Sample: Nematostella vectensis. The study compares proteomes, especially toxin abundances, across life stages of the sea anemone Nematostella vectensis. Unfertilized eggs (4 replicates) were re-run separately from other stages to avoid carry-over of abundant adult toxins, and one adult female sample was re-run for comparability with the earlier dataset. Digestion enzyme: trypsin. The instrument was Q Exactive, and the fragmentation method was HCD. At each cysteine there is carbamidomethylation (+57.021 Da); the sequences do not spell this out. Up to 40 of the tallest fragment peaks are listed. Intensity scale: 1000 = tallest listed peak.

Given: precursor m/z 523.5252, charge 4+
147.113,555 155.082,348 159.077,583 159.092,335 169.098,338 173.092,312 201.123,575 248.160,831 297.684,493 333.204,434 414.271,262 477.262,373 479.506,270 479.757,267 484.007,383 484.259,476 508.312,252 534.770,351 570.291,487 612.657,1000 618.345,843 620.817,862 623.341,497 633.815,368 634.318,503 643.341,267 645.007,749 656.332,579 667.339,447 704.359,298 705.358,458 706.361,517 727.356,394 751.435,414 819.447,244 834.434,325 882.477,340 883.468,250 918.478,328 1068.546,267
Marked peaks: 147.113: y1 | 248.160: y2 | 508.312: y4 | 623.341: y5 | 751.435: y6 | 882.477: y7 | 477.262: y8(2+) | 1068.546: y9 | 534.770: y9(2+) | 570.291: y10(2+) | 620.817: y11(2+) | 656.332: y12(2+) | 834.434: y15(2+) | 918.478: y17(2+) | 612.657: y17(3+) | 645.007: y18(3+) | 484.007: y18(4+) | 159.077: b2 | 667.339: b7 | 704.359: y13-NH3(2+) | 155.082: int GP | 169.098: int PA | 173.092: int AT | 484.259: y18(4+) iso1
Assignment: TGPPAKDLATADAMKDFITK
Certainty: 99%
Monoisotopic mass: 2090.0718 Da
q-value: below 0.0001
From protein: Protein disulfide-isomerase (NEMVEDRAFT_v1g118540, A7SHH5)
Taxon: Nematostella vectensis
Measured neutral mass: 2090.072 Da